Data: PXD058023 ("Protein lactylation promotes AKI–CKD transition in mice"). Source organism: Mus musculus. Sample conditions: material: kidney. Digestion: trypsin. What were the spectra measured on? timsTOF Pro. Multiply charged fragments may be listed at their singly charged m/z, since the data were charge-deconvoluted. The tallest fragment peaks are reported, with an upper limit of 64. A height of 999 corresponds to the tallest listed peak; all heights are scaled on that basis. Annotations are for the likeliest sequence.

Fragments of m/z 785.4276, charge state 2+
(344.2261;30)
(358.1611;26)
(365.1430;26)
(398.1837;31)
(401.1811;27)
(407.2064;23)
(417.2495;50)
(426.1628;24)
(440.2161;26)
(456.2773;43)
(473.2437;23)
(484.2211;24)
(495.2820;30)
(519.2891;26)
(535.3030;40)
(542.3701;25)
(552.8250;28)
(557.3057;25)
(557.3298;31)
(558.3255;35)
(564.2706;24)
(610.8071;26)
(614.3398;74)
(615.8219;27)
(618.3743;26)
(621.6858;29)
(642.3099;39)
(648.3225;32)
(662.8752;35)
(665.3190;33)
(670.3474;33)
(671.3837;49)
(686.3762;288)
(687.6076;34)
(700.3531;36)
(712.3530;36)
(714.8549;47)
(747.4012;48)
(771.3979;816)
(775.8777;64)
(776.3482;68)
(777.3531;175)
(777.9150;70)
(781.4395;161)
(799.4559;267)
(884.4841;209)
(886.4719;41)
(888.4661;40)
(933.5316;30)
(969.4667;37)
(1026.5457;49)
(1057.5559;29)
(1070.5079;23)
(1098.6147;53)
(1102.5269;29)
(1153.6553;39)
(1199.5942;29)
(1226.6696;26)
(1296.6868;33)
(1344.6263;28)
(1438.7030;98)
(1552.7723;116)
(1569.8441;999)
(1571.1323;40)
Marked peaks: 771.3979 is y6; 884.4841 is y7; 1098.6147 is y8; 1226.6696 is y9; 686.3762 is b5; 799.4559 is b6; 781.4395 is b6-H2O; 1569.8441 is prec; 557.3298 is internal-TLQK[hydroxyisobutyryl]
Proposed sequence: ETLQK[hydroxyisobutyryl]LPEEIQR [uncertain]
Neutral mass: 1568.841 Da